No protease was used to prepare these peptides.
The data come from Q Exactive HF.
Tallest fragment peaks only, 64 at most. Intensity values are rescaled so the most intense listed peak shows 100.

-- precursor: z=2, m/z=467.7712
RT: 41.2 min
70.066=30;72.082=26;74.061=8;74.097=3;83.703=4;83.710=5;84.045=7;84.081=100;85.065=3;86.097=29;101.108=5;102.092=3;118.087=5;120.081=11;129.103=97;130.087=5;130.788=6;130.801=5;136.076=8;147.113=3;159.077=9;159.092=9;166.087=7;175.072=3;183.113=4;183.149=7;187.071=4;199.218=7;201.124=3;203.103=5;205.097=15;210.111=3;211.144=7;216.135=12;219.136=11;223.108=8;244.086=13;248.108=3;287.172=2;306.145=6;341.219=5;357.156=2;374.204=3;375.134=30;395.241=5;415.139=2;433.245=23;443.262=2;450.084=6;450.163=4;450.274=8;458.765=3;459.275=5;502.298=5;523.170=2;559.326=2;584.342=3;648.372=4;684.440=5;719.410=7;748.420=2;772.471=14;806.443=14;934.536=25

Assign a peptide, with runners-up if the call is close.
KSASKPIGF
P(correct): 99%
Lower-ranked matches: none found

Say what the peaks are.
ion	m/z
immonium P	70.066
immonium K-NH3	84.081
immonium L/I	86.097
a1+	101.108
immonium F	120.081
y1+	166.087
y2-H2O+	205.097
b2+	216.135
y2+	223.108
b3+	287.172
b4+	374.204
y4+	433.245
precursor-H2O++	458.765
b5+	502.298
y6+	648.372
y7+	719.410
y8+	806.443
precursor+	934.536

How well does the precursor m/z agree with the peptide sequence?
m/z (calc) = 467.7715; error = -0.6 ppm.

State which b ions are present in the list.
b2, b3, b4 and b5.

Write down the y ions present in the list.
y1, y2, y4, y6, y7 and y8.

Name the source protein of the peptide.
Actin-related protein 8 (ACTR8, Q9H981), residues 443 to 451.